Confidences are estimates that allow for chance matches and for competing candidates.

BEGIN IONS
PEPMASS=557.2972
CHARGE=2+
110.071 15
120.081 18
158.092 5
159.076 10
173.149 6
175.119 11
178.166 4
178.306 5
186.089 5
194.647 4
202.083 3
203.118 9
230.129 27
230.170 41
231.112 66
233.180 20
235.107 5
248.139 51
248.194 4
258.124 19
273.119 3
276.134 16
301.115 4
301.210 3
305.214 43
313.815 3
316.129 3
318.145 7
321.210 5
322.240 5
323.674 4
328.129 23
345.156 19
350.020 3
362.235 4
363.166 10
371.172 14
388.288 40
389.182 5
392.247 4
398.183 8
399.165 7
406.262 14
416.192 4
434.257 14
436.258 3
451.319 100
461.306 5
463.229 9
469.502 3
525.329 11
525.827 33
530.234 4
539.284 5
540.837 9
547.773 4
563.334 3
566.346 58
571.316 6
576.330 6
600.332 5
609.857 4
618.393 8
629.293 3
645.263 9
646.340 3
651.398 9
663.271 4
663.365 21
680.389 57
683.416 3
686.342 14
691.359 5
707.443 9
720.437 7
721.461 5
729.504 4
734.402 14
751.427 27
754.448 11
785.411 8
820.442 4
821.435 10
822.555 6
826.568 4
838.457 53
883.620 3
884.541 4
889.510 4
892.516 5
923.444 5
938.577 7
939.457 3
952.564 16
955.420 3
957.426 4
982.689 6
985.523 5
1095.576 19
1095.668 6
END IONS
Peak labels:
451.32	y1+
566.35	y2+
680.39	y3+
751.43	y4+
838.46	y5+
985.52	y6+
276.13	b2+
363.17	b3+
663.27	b6+
663.37	y3-NH3+
734.40	y4-NH3+
820.44	y5-H2O+
821.44	y5-NH3+
258.12	b2-H2O+
345.16	b3-H2O+
416.19	b4-H2O+
530.23	b5-H2O+
645.26	b6-H2O+
248.14	a2+
158.09	internal-AN-CO
159.08	internal-SA
186.09	internal-AN
235.11	internal-FS
273.12	internal-SAN
301.12	internal-AND
120.08	F immonium
305.21	intact tag
Leading candidate: QFSANDK(+304.21)
Confidence: 99%
Elemental formula: C42[13C]7H77N11[15N]2O16
Calculated mass: 1112.5787 Da
Error: +1.0 ppm
Explained intensity: 46%
Bonds covered: 6 of 6
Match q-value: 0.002
Protein: Phosphoglucomutase-1 (Pgm1, Q9D0F9)
Residues: 458-464

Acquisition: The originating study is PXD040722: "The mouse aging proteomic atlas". Organism of origin: Mus musculus. Recorded for this sample: strain: C57BL/6J; genotype: wild type; mixed in run: ages 6, 15, 24 and 30 months. enzyme=trypsin. Data were collected on Orbitrap Fusion Lumos.